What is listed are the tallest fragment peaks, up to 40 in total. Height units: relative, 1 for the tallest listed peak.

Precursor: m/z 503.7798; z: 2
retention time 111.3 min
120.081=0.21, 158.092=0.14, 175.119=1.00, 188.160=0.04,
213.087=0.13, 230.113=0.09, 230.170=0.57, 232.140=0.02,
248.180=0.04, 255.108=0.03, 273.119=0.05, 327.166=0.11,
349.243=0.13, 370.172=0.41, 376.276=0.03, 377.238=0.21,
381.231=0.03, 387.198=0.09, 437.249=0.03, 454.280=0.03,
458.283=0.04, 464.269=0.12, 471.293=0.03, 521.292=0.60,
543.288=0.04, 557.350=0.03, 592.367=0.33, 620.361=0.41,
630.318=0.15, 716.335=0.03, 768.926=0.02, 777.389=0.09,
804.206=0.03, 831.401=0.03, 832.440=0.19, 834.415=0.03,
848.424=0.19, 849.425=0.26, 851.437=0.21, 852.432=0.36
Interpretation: [TMT6plex]-FSGVPDR (95%)
Molecular formula: C42[13C]4H72N11[15N]O13
Calculated monoisotopic mass: 1005.5446 Da
Precursor error: +0.4 ppm
Bonds covered: 5 of 6
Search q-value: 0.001
Precursor neutral mass: 1005.545 Da
Residues the ladder does not order: P5-D6
Peak assignments:
120.081=0.21 imm. F, 158.092=0.14 y(1)-NH3, 175.119=1.00 y(1), 188.160=0.04 none,
213.087=0.13 int(PD), 230.113=0.09 none, 230.170=0.57 intact tag, 232.140=0.02 none,
248.180=0.04 none, 255.108=0.03 none, 273.119=0.05 y(2)-NH3, 327.166=0.11 none,
349.243=0.13 a(1), 370.172=0.41 y(3)-NH3, 376.276=0.03 none, 377.238=0.21 b(1),
381.231=0.03 none, 387.198=0.09 y(3), 437.249=0.03 none, 454.280=0.03 none,
458.283=0.04 none, 464.269=0.12 b(2), 471.293=0.03 none, 521.292=0.60 b(3),
543.288=0.04 y(5), 557.350=0.03 none, 592.367=0.33 a(4), 620.361=0.41 b(4),
630.318=0.15 y(6), 716.335=0.03 none, 768.926=0.02 none, 777.389=0.09 none,
804.206=0.03 none, 831.401=0.03 none, 832.440=0.19 b(6), 834.415=0.03 none,
848.424=0.19 none, 849.425=0.26 none, 851.437=0.21 none, 852.432=0.36 none

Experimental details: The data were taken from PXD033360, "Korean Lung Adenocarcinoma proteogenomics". Species sampled: Homo sapiens. Sample details: material: lung tissue; clinical group: never-smoker lung adenocarcinoma without EGFR or ALK alteration; extract: tryptic peptides, high-pH reversed-phase fraction, global proteome; fraction: 18. The proteins underwent trypsin digestion. These are HCD spectra acquired on Q Exactive.